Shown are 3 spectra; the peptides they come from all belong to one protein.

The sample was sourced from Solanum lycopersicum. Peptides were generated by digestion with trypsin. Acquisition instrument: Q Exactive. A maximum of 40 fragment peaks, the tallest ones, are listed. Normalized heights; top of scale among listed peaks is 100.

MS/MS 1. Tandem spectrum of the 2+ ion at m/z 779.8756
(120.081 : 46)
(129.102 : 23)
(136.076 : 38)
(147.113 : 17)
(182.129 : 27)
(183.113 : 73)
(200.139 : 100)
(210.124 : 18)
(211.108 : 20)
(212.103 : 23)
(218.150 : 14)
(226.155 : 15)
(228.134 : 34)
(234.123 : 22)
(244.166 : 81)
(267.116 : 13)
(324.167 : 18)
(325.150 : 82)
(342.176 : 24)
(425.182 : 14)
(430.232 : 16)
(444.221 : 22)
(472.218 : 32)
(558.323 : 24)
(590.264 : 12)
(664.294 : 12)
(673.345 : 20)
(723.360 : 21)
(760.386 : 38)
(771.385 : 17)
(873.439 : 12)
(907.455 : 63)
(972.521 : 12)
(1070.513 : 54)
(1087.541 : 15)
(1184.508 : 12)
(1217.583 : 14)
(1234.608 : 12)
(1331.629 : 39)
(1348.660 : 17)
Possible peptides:
  QVNFYFSDSNLPK (0.90)
Fragment annotation:
a2: 200.139
b3-NH3: 325.150
y2: 244.166
y8: 907.455
y9: 1070.513
imm F: 120.081
y11: 1331.629
imm Y: 136.076
y7: 760.386
b2: 228.134
b4-NH3: 472.218
y5: 558.323
b3: 342.176
y1-H2O: 129.102
b2-NH3: 211.108
y6: 673.345
b3-H2O: 324.167
b2-H2O: 210.124
y1: 147.113
y2-H2O: 226.155
y10: 1217.583
int NFY: 425.182
b10-H2O: 1184.508

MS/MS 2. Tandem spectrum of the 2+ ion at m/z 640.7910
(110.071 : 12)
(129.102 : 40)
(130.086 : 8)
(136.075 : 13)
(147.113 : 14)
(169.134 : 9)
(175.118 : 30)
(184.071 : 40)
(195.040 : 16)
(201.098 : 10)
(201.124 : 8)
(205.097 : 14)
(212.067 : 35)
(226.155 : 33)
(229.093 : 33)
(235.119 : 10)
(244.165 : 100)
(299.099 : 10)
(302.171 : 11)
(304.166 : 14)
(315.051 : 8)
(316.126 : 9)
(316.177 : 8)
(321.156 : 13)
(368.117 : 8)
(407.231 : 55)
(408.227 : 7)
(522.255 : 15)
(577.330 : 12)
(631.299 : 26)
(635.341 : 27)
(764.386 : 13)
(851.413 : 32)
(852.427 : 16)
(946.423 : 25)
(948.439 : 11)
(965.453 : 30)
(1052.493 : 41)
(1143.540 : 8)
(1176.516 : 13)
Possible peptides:
  NNSNSELDYPK (0.99)
Fragment annotation:
y2: 244.165
y3: 407.231
y9: 1052.493
y1-H2O: 129.102
b2-NH3: 212.067
b2: 229.093
y2-H2O: 226.155
y7: 851.413
y8: 965.453
y5: 635.341
y4: 522.255
y1: 147.113
imm Y: 136.075
y6: 764.386
y8-NH3: 948.439
a2: 201.098
b3-NH3: 299.099
b3: 316.126
y1-NH3: 130.086

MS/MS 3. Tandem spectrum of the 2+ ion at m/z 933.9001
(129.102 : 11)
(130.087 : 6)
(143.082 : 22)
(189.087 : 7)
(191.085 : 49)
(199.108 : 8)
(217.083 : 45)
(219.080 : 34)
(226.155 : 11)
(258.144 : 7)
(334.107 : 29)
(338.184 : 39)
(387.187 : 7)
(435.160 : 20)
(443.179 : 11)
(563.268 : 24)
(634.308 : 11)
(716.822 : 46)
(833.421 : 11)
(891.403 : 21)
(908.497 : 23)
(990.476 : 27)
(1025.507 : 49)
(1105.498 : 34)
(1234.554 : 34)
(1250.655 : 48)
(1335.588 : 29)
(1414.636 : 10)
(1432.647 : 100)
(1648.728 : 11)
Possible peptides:
  SMDTPTEDVEQASAEEK (0.99)
Fragment annotation:
y13: 1432.647
a2: 191.085
y13++: 716.822
int DT: 217.083
y11: 1234.554
b2: 219.080
y10: 1105.498
y12: 1335.588
b3: 334.107
y9: 990.476
y5: 563.268
y8: 891.403
b4: 435.160
y1-H2O: 129.102
y6: 634.308
int PTED: 443.179
y15: 1648.728
y13-H2O: 1414.636
int TP: 199.108
y2-H2O: 258.144
int DT-CO: 189.087
y3-H2O: 387.187
y1-NH3: 130.087

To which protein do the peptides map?
La protein 1 (LOC101259467, A0A3Q7HPT6).

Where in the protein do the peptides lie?
QVNFYFSDSNLPK (16-28), NNSNSELDYPK (217-227), SMDTPTEDVEQASAEEK (325-341).

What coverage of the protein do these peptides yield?
The sequence coverage is 41 of 477 residues, equal to 9%.